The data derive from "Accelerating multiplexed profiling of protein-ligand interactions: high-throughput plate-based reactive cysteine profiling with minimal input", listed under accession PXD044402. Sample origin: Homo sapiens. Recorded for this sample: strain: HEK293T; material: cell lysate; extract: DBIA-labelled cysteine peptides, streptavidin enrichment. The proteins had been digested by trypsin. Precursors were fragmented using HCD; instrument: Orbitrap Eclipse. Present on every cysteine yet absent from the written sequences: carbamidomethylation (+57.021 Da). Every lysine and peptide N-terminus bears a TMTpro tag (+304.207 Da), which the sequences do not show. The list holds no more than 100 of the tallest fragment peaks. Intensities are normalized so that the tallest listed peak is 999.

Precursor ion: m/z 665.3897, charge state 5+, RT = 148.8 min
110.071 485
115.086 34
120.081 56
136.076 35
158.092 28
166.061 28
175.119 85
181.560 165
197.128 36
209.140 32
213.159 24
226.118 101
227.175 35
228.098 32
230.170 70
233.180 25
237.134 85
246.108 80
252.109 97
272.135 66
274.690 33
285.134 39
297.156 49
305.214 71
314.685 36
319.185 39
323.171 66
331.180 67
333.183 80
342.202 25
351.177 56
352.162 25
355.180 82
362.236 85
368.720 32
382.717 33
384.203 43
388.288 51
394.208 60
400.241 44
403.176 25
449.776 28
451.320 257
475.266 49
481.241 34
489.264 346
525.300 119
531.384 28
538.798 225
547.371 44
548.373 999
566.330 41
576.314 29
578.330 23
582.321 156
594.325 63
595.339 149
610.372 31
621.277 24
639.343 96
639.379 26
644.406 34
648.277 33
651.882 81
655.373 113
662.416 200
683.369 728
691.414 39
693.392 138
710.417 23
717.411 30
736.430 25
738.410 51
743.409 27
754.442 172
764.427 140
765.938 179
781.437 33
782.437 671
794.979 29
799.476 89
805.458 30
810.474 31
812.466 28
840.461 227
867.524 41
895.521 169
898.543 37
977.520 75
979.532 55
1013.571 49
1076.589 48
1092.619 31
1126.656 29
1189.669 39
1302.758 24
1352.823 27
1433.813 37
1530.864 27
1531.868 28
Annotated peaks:
y1 +K: 451.320
y2 +P: 548.373
y2^2+: 274.690
y3 +N: 662.416
y4 +H: 799.476
y4^2+: 400.241
y5 +V: 898.543
y5^2+: 449.776
y6 +D: 1013.571
y7 +I: 1126.656
y9 +LL: 1352.823
y11^2+ +HV: 794.979
b1 +G: 362.236
b2 +Y: 525.300
b3 +G: 582.321
b4 +T: 683.369
b5 +V: 782.437
b6 +I: 895.521
y3-H2O: 644.406
b5-H2O: 764.427
a4: 655.373
a5: 754.442
a6: 867.524
int. HV-CO: 209.140
int. VI: 213.159
int. PQ: 226.118
int. LL: 227.175
int. HV: 237.134
int. HN: 252.109
int. FH: 285.134
int. PQA: 297.156
int. PPQ: 323.171
int. LID: 342.202
int. VHN: 351.177
int. DVH: 352.162
int. VFH: 384.203
int. PPQA: 394.208
int. PPQAS: 481.241
int. PPQASL: 594.325
H immonium: 110.071
F immonium: 120.081
Y immonium: 136.076
tag ion: 305.214
Plausible peptides:
1. GYGTVIPPQASLVFHVLLIDVHNPK (prob. 99%)
Formula: C144[13C]14H250N34[15N]4O39; Bond coverage: 15 of 24; Order not fixed by the main ion series: P7-F14, H15-V16